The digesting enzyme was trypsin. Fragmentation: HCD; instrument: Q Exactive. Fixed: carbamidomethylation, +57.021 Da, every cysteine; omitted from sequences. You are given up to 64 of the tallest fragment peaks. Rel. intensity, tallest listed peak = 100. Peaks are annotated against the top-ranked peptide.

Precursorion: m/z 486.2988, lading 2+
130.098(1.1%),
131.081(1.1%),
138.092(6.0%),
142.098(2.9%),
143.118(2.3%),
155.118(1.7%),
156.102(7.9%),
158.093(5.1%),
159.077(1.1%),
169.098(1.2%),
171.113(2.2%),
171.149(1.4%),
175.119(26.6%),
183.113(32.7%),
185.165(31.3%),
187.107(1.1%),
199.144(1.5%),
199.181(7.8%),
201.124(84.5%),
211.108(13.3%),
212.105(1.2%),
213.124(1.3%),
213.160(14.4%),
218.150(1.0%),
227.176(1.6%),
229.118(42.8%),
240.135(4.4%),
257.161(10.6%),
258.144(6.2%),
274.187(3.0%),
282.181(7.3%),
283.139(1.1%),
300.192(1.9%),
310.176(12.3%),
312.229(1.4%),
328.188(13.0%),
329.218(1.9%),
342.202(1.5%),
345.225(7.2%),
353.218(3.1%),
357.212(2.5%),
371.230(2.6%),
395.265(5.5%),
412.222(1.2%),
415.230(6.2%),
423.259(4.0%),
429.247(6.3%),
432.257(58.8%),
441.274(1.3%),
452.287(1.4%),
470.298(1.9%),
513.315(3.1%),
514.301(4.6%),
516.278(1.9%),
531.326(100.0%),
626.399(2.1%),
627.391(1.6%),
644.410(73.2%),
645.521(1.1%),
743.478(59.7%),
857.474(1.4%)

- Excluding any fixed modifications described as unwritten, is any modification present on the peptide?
  No, nothing to report.

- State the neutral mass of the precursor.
  970.583 Da, obtained as 2 × (m/z − 1.00728).

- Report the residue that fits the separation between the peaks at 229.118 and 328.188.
  The gap equals 99.070 and corresponds to valine (V), which has a residue mass of 99.068.

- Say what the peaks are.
  175.119  y1
274.187  y2
345.225  y3
432.257  y4
531.326  y5
644.410  y6
743.478  y7
229.118  b2
328.188  b3
441.274  b4
158.093  y1-NH3
257.161  y2-NH3
415.230  y4-NH3
513.315  y5-H2O
514.301  y5-NH3
626.399  y6-H2O
211.108  b2-H2O
310.176  b3-H2O
423.259  b4-H2O
201.124  a2
300.192  a3
131.081  internal SA-CO
143.118  internal AV-CO
159.077  internal SA
169.098  internal VS-H2O
171.113  internal AV
171.149  internal VV-CO
185.165  internal VI-CO
187.107  internal VS
199.144  internal VV
213.160  internal VI
240.135  internal VSA-H2O
258.144  internal VSA
312.229  internal VVI
357.212  internal VSAV
371.230  internal IVSA

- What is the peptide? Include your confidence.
  EVVIVSAVR
ID confidence: 0.99

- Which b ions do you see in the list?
  b2, b3 and b4.

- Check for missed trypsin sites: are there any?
  None.